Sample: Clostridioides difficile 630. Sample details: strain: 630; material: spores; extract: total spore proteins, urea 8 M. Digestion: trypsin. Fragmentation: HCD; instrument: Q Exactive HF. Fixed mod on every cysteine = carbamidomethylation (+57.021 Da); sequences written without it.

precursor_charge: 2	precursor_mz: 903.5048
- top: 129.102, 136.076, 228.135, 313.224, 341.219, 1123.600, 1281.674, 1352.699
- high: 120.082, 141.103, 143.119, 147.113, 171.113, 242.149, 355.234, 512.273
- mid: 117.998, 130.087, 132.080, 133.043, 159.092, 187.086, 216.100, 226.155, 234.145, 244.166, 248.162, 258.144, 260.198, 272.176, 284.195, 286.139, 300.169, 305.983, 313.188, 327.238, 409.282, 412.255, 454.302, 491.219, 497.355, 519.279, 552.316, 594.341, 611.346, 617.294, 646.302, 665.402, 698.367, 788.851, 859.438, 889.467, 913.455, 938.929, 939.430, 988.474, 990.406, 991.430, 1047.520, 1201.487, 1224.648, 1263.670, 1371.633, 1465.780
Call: VAGLIAGTPLSQSVTYTK
Conf.: 0.99
Next best: -
Calculated monoisotopic mass: 1804.9935 Da
From protein: Phage XkdK-like protein (CD630_13630, Q18BN0)
Protein positions: 167-184
Neutral mass: 1804.995 Da
Fragment annotation: 129.102 -> y1-H2O | 130.087 -> y1-NH3 | 136.076 -> immonium Y | 143.119 -> a2 | 147.113 -> y1 | 171.113 -> b2 | 216.100 -> int. SQ | 228.135 -> b3 | 242.149 -> int. AGL | 248.162 -> y2 | 284.195 -> int. GLI | 313.224 -> a4 | 341.219 -> b4 | 355.234 -> int. AGLI | 454.302 -> b5 | 512.273 -> y4 | 611.346 -> y5 | 665.402 -> b8-H2O | 698.367 -> y6 | 913.455 -> y8 | 1123.600 -> y10 | 1224.648 -> y11 | 1263.670 -> y12-H2O | 1281.674 -> y12 | 1352.699 -> y13 | 1465.780 -> y14